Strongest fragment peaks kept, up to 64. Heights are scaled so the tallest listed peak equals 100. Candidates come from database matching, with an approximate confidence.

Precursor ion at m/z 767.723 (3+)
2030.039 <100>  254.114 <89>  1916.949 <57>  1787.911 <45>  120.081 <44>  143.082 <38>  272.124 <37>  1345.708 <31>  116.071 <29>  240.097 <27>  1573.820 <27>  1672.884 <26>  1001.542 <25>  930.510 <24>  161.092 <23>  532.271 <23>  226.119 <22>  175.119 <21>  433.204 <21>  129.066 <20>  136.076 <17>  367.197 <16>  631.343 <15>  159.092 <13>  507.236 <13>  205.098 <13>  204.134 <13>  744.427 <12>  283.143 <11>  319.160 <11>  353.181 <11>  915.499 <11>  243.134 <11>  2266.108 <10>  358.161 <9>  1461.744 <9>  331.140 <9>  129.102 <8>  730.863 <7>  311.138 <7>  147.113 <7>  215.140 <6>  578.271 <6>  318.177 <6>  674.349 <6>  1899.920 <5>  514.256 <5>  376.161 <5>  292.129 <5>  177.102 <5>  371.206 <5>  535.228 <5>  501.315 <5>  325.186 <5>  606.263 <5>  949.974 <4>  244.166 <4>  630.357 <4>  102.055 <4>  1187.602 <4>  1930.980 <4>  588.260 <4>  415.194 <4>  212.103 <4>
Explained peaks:
imm. E: 102.06
a1: 116.07
y1: 175.12
int. TL: 215.14
int. LE: 243.13
b2-H2O: 254.11
b2: 272.12
int. LED: 358.16
b3-H2O: 367.20
int. REE: 415.19
y4: 501.32
y5: 630.36
y12++: 730.86
y7: 915.50
y16-H2O++: 949.97
y11: 1345.71
y13: 1573.82
y14: 1672.88
y15: 1787.91
y16-NH3: 1899.92
y16: 1916.95
y17: 2030.04
Peptide call: E[Methyl]QLEDVLDTLTDREENVLR
Match confidence: fairly high, 85%
Mods: methylation on E1 | Molecular formula: C96H161N27O38 | Bond coverage: 11 of 18 | Protein match: RNA polymerase sigma factor SigA (sigA, P06224) | Protein's organism: Bacillus subtilis | Neutral mass: 2300.147 Da

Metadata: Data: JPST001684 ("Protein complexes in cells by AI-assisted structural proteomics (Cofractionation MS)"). Taxonomy: Bacillus subtilis subsp. subtilis str. 168. Conditions of this sample: strain: 168. Proteolysis was carried out with trypsin. MS/MS acquired on Q Exactive.